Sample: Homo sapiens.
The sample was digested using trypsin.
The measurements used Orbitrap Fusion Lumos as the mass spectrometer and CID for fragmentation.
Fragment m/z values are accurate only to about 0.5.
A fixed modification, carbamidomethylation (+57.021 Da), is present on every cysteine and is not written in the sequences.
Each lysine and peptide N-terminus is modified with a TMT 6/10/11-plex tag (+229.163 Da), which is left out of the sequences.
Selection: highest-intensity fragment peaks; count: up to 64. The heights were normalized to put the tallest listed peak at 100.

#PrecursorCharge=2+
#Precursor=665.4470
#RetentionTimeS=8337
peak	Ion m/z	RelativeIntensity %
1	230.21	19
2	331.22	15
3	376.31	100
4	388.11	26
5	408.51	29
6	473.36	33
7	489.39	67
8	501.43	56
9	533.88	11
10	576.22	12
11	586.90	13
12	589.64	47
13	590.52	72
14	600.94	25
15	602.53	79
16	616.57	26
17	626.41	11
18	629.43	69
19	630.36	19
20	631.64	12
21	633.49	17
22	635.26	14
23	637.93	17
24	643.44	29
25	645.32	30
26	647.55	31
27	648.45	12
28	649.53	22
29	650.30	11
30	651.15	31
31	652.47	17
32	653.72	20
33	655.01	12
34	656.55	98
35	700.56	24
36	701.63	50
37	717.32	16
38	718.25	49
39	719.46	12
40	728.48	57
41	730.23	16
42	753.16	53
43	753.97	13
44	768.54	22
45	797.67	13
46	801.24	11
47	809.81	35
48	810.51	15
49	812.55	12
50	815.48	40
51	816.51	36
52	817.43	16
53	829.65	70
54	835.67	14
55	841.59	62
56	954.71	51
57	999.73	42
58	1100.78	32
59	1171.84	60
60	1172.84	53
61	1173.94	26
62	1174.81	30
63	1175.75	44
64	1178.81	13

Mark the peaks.
  376.31 y1 +K
  489.39 y2 +L
  602.53 y3 +L
  701.63 y4 +V
  829.65 y5 +Q
  999.73 y7 +GI
  331.22 b1 +T
  501.43 b3 +GI
  629.43 b4 +Q
  728.48 b5 +V
  841.59 b6 +L
  954.71 b7 +L
  812.55 y5-NH3
  473.36 a3
  656.55 precursor-H2O(2+)
  630.36 b4 M+1

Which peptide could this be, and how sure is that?
TGIQVLLK - 99%

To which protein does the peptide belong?
Clustered mitochondria protein homolog (CLUH, O75153), residues 937 to 944.